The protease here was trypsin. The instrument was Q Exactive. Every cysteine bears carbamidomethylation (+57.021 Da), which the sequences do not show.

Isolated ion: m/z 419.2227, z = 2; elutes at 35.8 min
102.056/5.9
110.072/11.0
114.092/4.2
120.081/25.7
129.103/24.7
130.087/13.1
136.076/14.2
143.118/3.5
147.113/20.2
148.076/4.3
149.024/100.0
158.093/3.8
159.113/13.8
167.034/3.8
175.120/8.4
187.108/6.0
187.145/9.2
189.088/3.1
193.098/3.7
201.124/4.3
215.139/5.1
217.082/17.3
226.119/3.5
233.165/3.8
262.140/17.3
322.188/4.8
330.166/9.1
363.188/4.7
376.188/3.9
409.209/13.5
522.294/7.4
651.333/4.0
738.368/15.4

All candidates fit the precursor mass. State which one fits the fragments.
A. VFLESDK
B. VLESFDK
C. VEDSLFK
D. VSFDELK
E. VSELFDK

Final answer: E, VSELFDK.

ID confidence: 99%
Interpreted peaks: 147.113 is y1 +K | 262.140 is y2 +D | 409.209 is y3 +F | 522.294 is y4 +L | 651.333 is y5 +E | 738.368 is y6 +S | 187.108 is b2 +VS | 129.103 is y1-18 | 130.087 is y1-17 | 159.113 is a2 | 330.166 is internal SEL | 376.188 is internal LFD | 102.056 is E immonium | 120.081 is F immonium